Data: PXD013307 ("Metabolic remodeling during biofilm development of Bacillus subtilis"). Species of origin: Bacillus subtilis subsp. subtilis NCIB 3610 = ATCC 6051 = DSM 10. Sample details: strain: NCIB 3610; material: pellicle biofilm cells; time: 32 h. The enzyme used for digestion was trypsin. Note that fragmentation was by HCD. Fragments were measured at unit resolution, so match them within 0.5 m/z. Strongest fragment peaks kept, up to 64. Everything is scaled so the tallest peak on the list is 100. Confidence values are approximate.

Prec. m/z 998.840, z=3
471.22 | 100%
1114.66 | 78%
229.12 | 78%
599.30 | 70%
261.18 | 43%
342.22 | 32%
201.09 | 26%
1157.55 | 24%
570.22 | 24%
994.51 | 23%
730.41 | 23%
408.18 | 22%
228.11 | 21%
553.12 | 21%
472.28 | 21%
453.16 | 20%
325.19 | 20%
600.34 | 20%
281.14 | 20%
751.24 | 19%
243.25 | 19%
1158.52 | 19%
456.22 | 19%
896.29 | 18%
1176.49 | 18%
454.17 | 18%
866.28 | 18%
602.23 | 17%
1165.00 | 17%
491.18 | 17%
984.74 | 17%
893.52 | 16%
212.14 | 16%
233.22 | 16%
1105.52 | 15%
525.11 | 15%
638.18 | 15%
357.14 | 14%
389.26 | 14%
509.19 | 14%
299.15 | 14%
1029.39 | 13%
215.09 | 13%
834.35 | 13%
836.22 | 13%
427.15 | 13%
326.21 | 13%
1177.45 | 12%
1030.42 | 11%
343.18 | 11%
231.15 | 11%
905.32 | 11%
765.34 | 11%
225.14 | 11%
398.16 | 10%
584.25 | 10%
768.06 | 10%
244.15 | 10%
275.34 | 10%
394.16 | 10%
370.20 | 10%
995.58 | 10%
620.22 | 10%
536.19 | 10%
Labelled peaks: y3 389.26 | y5 599.30 | y6 730.41 | y7 893.52 | y8 994.51 | y9 1157.55 | b2 229.12 | b3 342.22 | b4 456.22 | b5 570.22 | a2 201.09 | y5 13C 600.34 | y8 13C 995.58
Proposed peptide: VELNNPTPYFTELTAFYTYMPINKK [99%]
Modified residues: none
Matched intensity: 29%
Cleavages seen: 10 of 24
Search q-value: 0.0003
Protein's organism: Bacillus subtilis
Order not shown by the fragments: V1-E2, P6-F16, P21-I22, N23-K25